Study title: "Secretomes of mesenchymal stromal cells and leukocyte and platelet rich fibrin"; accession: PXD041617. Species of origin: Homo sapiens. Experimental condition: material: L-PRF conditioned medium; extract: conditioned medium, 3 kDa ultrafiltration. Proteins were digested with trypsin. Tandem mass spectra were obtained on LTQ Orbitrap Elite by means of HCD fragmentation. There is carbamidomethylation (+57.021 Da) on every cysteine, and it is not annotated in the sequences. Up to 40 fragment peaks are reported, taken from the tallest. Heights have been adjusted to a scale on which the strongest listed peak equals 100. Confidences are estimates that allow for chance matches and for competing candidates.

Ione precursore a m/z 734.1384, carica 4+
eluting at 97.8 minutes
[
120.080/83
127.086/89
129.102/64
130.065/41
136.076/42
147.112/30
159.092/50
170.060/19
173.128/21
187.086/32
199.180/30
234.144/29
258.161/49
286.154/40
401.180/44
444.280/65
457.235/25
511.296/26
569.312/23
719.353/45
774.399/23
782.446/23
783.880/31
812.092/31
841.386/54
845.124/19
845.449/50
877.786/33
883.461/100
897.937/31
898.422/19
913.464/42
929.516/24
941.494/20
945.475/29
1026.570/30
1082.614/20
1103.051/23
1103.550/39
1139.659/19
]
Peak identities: y1 +K 147.112, y2 +S 234.144, y4 +PL 444.280, y10++ 511.296, y14++ 719.353, y15++ +E 783.880, y16++ +D 841.386, y17++ +I 897.937, y22+++ 774.399, y23+++ +I 812.092, y24+++ +V 845.124, y25+++ +D 883.461, y26+++ +W 945.475, b2 +VW 286.154, b3 +D 401.180, b9 1026.570, b10 +I 1139.659, y1-H2O 129.102, a2 258.161, immonium W 159.092
Top hit: VWDVIGRSLIIDEGEDDLGRGGHPLSK
P(correct): 0.99
PTMs: none | Elemental formula: C128H205N37O42 | Precursor error: +6.9 ppm | Backbone bonds with an ion: 14 of 26 | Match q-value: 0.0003 | From protein: Copper chaperone for superoxide dismutase (CCS, O14618) | Organism: Homo sapiens | Measured neutral mass: 2932.524 Da | Order not shown by the fragments: G6-L9, G14-D17, L18-H23, P24-L25